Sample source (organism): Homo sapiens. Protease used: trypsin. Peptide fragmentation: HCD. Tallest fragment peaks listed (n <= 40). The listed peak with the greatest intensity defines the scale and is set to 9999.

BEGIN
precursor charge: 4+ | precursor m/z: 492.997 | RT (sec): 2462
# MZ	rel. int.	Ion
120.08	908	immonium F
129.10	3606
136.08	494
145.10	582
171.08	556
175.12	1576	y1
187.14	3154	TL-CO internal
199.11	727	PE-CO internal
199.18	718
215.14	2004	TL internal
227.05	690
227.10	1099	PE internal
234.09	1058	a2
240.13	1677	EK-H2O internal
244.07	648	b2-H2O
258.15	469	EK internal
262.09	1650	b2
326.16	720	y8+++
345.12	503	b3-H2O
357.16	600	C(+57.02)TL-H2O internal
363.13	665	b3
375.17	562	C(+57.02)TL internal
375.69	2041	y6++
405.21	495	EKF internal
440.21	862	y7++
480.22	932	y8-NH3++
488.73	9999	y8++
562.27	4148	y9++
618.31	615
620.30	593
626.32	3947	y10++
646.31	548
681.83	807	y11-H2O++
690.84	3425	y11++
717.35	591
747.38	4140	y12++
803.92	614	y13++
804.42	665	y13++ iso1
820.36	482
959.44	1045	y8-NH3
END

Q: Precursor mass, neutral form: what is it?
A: Multiplying (m/z − 1.00728) by 4 gives a neutral mass of 1967.959 Da.

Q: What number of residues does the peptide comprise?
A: 16 residues long.

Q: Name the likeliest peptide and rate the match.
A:
- TC(+57.02)TLLEKFPETTGC(+57.02)RR 0.99

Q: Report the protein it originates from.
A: Aspartyl/asparaginyl beta-hydroxylase (ASPH, Q12797), residues 647 to 662.

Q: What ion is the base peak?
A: The annotation at m/z 488.73 is y8++, which stands for the last 8 residues (PETTGCRR), charge 2+.